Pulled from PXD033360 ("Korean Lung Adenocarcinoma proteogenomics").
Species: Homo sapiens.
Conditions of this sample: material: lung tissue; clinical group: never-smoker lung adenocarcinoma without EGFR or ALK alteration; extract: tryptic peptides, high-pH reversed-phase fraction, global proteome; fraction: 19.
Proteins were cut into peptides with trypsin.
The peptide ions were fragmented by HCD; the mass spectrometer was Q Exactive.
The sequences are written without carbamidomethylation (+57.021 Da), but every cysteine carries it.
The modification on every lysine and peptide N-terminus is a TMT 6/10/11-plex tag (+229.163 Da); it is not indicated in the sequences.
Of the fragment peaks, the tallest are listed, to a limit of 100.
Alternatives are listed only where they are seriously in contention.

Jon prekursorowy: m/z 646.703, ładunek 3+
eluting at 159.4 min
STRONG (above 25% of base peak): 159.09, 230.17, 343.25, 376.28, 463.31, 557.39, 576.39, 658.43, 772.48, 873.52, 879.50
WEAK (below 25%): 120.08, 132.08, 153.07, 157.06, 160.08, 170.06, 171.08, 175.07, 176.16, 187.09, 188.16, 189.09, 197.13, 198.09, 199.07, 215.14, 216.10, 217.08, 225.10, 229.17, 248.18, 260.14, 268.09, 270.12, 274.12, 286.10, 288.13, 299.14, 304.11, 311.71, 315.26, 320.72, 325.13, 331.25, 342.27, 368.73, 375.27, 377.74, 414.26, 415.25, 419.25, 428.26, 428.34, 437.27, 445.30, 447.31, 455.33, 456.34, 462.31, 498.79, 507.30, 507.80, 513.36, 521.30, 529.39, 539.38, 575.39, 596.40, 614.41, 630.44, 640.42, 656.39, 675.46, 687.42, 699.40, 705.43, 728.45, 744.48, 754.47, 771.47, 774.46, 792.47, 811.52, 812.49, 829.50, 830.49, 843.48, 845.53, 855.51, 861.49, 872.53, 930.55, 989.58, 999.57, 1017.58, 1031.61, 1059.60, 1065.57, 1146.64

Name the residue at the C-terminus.
Lysine (K)

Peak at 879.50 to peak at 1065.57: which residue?
Peak-to-peak difference 186.07; matches tryptophan (W), residue mass 186.08.

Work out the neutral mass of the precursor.
Using (m/z − 1.00728) × 3, the mass is 1937.087 Da.

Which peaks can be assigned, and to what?
376.28 [y1 +K], 463.31 [y2 +S], 576.39 [y3 +L], 705.43 [y4 +E], 792.47 [y5 +S], 879.50 [y6 +S], 1065.57 [y7 +W], 343.25 [b1 +I], 456.34 [b2 +L], 557.39 [b3 +T], 658.43 [b4 +T], 772.48 [b5 +N], 873.52 [b6 +T], 1059.60 [b7 +W], 1146.64 [b8 +S], 445.30 [y2-H2O], 687.42 [y4-H2O], 774.46 [y5-H2O], 861.49 [y6-H2O], 539.38 [b3-H2O], 640.42 [b4-H2O], 754.47 [b5-H2O], 855.51 [b6-H2O], 315.26 [a1], 428.34 [a2], 529.39 [a3], 630.44 [a4], 744.48 [a5], 845.53 [a6], 1031.61 [a7], 157.06 [int(SS-H2O)], 175.07 [int(SS)], 189.09 [int(SE-CO)], 197.13 [int(LT-H2O)], 198.09 [int(TN-H2O)], 199.07 [int(SE-H2O)], 215.14 [int(LT)], 216.10 [int(TN)], 217.08 [int(SE)], 260.14 [int(TW-CO)], 270.12 [int(TW-H2O)], 274.12 [int(WS)], 286.10 [int(SSE-H2O)], 288.13 [int(TW)], 304.11 [int(SSE)], 159.09 [immonium W], 230.17 [whole tag]

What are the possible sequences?
ILTTNTWSSELSK
Probability: 99%

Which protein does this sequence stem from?
UDP-glucose 6-dehydrogenase (UGDH, O60701), residues 208 to 220.

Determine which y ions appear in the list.
y1, y2, y3, y4, y5, y6 and y7.

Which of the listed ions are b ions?
b1, b2, b3, b4, b5, b6, b7 and b8.